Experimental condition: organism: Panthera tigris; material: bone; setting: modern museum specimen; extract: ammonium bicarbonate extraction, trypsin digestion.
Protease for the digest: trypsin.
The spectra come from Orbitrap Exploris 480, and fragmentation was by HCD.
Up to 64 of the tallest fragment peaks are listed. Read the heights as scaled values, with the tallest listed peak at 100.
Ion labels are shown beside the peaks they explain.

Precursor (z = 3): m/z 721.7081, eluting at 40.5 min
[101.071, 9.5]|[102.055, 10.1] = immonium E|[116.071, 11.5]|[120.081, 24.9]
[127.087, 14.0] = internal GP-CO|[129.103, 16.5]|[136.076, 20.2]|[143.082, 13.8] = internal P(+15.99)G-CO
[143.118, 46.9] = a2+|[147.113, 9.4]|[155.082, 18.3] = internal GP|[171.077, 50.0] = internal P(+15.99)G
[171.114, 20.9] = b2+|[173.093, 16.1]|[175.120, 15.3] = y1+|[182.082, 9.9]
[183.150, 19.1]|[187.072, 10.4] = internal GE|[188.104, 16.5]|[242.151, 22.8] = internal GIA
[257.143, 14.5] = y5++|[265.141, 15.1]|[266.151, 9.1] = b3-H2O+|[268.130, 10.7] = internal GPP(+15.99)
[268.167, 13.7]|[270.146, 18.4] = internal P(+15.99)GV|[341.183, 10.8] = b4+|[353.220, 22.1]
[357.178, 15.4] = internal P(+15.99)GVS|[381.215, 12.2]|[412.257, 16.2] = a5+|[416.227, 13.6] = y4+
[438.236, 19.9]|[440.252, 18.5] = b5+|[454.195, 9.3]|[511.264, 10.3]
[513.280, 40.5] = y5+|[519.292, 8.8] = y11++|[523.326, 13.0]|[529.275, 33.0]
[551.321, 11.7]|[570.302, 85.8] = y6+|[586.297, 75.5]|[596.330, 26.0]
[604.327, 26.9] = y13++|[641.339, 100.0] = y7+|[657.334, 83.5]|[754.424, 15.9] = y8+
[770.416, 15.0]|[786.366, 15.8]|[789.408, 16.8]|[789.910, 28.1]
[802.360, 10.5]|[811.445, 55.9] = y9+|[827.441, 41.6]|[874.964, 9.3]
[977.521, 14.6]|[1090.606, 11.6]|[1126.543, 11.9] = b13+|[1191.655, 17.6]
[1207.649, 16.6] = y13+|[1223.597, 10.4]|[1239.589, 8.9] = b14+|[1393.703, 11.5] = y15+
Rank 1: GLP(+15.99)GVSGSVGEP(+15.99)GP(+15.99)LGIAGPP(+15.99)GAR
Match confidence: tentative
Could also be: GLP(+15.99)GVSGSVGEP(+15.99)GPLGIAGP(+15.99)P(+15.99)GAR (speculative)
Measured neutral mass: 2162.102 Da